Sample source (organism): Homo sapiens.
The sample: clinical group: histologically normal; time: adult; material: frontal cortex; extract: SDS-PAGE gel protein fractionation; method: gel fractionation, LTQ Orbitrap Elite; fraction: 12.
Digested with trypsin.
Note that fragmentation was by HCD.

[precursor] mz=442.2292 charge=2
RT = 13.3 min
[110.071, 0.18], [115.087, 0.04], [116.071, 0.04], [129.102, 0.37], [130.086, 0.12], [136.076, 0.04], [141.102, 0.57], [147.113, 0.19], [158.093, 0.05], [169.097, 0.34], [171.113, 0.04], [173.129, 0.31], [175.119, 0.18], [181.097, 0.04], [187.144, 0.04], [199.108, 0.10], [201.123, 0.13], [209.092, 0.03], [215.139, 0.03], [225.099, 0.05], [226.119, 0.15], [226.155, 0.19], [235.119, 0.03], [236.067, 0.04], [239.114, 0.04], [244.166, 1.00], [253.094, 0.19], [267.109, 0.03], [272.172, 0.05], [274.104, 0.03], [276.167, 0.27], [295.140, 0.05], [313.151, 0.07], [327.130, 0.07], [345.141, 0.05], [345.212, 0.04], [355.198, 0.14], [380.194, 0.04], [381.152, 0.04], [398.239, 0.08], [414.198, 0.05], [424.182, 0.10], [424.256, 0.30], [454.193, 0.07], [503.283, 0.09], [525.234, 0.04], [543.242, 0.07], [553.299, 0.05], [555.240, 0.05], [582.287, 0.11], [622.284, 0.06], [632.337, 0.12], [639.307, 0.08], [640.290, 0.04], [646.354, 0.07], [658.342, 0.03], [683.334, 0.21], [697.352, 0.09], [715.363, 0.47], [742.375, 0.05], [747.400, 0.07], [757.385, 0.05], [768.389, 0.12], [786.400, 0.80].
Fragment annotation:
y2: 244.166
y8: 786.400
a2: 141.102
y7: 715.363
y1-H2O: 129.102
b2: 169.097
y4-H2O: 424.256
y1: 147.113
y2-H2O: 226.155
b3: 226.119
y1-NH3: 130.086
y8-H2O: 768.389
int PT: 199.108
b5-H2O: 424.182
y7-H2O: 697.352
b4: 313.151
b7-H2O: 622.284
y5-H2O: 553.299
b4-H2O: 295.140
int AGSE: 345.141
int PT-CO: 171.113
y3: 345.212
b7: 640.290
int PT-H2O: 181.097
int GSE: 274.104
y6: 658.342
Leading candidate: PAGSEPTPK
Reliability: 0.99
Modifications: none
Explained intensity: 62%
Bond coverage: 7 of 8
Taxon: Homo sapiens
Observed mass: 882.444 Da
Residues the ladder does not order: E5-P6